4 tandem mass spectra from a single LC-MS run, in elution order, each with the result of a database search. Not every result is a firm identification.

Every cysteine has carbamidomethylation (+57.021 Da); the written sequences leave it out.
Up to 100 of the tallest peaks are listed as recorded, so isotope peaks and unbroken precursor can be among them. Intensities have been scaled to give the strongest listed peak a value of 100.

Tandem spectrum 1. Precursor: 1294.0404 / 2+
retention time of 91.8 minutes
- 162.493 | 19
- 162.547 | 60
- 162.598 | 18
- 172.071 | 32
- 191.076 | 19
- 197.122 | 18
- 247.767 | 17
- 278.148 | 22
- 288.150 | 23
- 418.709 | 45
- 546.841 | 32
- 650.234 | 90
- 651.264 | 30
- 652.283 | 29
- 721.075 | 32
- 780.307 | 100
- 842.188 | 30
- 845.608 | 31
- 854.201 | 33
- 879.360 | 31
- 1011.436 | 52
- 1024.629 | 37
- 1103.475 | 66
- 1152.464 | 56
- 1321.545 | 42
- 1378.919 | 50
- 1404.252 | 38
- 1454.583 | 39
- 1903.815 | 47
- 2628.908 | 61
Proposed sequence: GNLPSPALESSDSS(ph)NATVEDEEMK
Probability: 30%
Other possibilities: GNLPS(ph)PALESSDSSNATVEDEEMK (20%); GNLPSPALESSDSSNAT(ph)VEDEEMK (20%); GNLPSPALESSDS(ph)SNATVEDEEMK (10%); other (20%)
Same sequence; the site is what is uncertain.
Ion assignments, taking the likeliest candidate:
b2: 172.071
y5: 651.264
y6: 780.307
y12-H3PO4: 1321.545

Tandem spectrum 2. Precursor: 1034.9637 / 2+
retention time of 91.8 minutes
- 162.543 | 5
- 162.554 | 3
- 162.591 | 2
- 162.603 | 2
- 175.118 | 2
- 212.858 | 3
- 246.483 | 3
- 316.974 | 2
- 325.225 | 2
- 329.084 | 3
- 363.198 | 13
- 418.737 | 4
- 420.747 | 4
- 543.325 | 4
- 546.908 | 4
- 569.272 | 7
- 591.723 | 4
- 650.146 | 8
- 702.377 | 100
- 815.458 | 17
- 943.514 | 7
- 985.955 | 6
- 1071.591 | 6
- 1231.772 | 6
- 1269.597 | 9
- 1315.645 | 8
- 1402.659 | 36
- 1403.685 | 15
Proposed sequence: GGS(ph)TGNLSDEQQLPELSTR
Probability: 50%
Other possibilities: GGST(ph)GNLSDEQQLPELSTR (40%)
Same sequence; the site is what is uncertain.
Ion assignments, taking the likeliest candidate:
y1: 175.118
y3: 363.198
b7-H3PO4: 569.272
y6: 702.377
y7: 815.458
y8: 943.514
parent-H3PO4++: 985.955
y9: 1071.591
y11: 1315.645
y12: 1402.659

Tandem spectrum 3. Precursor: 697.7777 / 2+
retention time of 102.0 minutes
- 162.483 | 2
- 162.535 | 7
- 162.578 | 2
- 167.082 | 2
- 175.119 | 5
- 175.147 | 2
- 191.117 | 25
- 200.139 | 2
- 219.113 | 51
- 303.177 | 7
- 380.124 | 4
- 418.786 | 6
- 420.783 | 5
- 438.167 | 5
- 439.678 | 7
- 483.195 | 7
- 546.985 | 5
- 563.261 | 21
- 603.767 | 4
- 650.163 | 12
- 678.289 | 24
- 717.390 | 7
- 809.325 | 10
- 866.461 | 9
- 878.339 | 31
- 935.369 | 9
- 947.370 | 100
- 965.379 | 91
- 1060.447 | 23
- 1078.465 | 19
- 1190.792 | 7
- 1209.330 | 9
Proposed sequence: FALSS(ph)MDMEQR
Probability: 98%
Stretches of unproven order: F1-A2, L3-S5, M8-E9
Ion assignments:
y1: 175.119
a2: 191.117
b2: 219.113
y2: 303.177
y7-H3PO4++: 439.678
y8-H3PO4++: 483.195
y4: 563.261
y5: 678.289
y6: 809.325
y8-H3PO4: 965.379
y9-H3PO4: 1078.465

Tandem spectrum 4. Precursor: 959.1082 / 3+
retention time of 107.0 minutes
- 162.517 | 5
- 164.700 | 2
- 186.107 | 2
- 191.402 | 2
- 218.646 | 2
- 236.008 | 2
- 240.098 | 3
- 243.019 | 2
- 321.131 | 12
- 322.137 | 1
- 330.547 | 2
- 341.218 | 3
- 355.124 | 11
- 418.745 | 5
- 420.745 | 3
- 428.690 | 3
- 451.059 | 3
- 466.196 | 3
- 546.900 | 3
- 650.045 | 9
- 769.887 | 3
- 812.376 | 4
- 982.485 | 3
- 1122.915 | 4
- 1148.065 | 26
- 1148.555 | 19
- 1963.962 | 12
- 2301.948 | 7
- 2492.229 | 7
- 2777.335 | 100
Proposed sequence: (ac)-S(ph)QDKPAYPIMGENNPLHNSVYGPPK
Probability: 60%
Other possibilities: other (40%)
Ion assignments:
b2-H3PO4: 240.098
y3: 341.218
b3-H3PO4: 355.124
y18++: 982.485
y21++: 1148.065
y18: 1963.962

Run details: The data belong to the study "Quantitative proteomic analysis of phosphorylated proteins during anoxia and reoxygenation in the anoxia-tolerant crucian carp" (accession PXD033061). The sample material stems from Carassius carassius. Experimental condition: material: brain; extract: phosphopeptides (TiO2 enrichment). Digested with trypsin. The measurements were made on Q Exactive.